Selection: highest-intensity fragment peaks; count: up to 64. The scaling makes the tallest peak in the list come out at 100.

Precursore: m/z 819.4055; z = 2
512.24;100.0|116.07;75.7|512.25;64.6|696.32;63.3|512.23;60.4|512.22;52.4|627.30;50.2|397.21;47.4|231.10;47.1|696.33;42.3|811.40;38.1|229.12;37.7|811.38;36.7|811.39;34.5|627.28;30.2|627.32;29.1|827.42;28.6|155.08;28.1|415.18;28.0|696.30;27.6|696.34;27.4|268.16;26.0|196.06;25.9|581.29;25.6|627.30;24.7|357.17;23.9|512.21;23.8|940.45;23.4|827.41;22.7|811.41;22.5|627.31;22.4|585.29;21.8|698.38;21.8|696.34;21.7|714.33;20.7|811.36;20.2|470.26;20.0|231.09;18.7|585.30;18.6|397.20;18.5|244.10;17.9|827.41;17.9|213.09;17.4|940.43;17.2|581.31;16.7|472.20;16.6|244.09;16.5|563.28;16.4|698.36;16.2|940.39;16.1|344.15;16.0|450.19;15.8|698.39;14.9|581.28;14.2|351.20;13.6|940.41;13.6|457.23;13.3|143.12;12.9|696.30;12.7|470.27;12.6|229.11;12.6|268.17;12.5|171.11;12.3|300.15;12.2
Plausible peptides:
* LDLDAGLEPSPGLEDP - 99%
Modifications: none; Error: +8.1 ppm; Intensity explained: 41%; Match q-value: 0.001; Precursor neutral mass: 1636.796 Da; Order not fixed by the main ion series: L1-D2, L3-D4, A5-G6, P11-E14
Peak assignments:
512.24: y5-18
116.07: y1
696.32: y7-18
627.30: y6
397.21: internal-GLEP
231.10: y2
229.12: b2
811.39: y8
415.18: internal-DLDA
581.29: internal-PSPGLE
357.17: internal-LDAG
585.29: b6
698.38: b7
714.33: y7
244.10: internal-DAG
827.41: b8
213.09: y2-18
940.43: y9
344.15: internal-DLD
457.23: b4
268.17: internal-PGL

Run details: The origin of the sample is Homo sapiens. Conditions of this sample: run type: fraction series; strain: IHW09075; material: HLA-homozygous B lymphoblastoid cells; medium: RPMI with 15% fetal bovine serum and sodium pyruvate; extract: HLA-DQ-bound peptides (SPVL3 antibody affinity eluate); fraction: RP-HPLC fraction 23. The experiment did not involve protease digestion of the sample. Recorded on TripleTOF 5600.